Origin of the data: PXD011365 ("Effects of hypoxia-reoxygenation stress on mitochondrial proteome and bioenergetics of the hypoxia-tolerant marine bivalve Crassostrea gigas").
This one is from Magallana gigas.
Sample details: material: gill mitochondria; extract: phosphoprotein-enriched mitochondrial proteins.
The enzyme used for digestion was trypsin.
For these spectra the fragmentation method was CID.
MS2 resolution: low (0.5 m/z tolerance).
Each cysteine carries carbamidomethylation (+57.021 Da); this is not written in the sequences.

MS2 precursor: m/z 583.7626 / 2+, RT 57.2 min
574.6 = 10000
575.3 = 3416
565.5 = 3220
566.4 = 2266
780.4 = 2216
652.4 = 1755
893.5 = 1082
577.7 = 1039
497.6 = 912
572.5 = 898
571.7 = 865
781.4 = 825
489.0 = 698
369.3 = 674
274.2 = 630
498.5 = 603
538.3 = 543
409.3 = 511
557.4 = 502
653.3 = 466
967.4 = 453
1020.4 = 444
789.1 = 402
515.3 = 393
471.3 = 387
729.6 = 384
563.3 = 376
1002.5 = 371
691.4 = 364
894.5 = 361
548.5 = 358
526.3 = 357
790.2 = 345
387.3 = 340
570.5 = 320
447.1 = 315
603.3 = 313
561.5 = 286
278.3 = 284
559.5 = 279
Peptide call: DGTLQNEMMK
Probability correct: 0.99
Elemental formula: C46H79N13O18S2
Precursor error: -0.1 ppm
Protein: Alpha-actinin, sarcomeric (CGI_10003110, K1RH58)
Observed mass: 1165.511 Da
Peak identities:
574.6 = 10000 = precursor-H2O 2+
575.3 = 3416 = ?
565.5 = 3220 = ?
566.4 = 2266 = ?
780.4 = 2216 = y6
652.4 = 1755 = y5
893.5 = 1082 = y7
577.7 = 1039 = ?
497.6 = 912 = ?
572.5 = 898 = ?
571.7 = 865 = ?
781.4 = 825 = y6 iso1
489.0 = 698 = ?
369.3 = 674 = b4-H2O
274.2 = 630 = b3
498.5 = 603 = ?
538.3 = 543 = y4
409.3 = 511 = y3
557.4 = 502 = ?
653.3 = 466 = y5 iso1
967.4 = 453 = ?
1020.4 = 444 = b9
789.1 = 402 = ?
515.3 = 393 = b5
471.3 = 387 = ?
729.6 = 384 = ?
563.3 = 376 = ?
1002.5 = 371 = b9-H2O
691.4 = 364 = ?
894.5 = 361 = y7 iso1
548.5 = 358 = ?
526.3 = 357 = y9 2+
790.2 = 345 = ?
387.3 = 340 = b4
570.5 = 320 = ?
447.1 = 315 = ?
603.3 = 313 = ?
561.5 = 286 = ?
278.3 = 284 = y2
559.5 = 279 = ?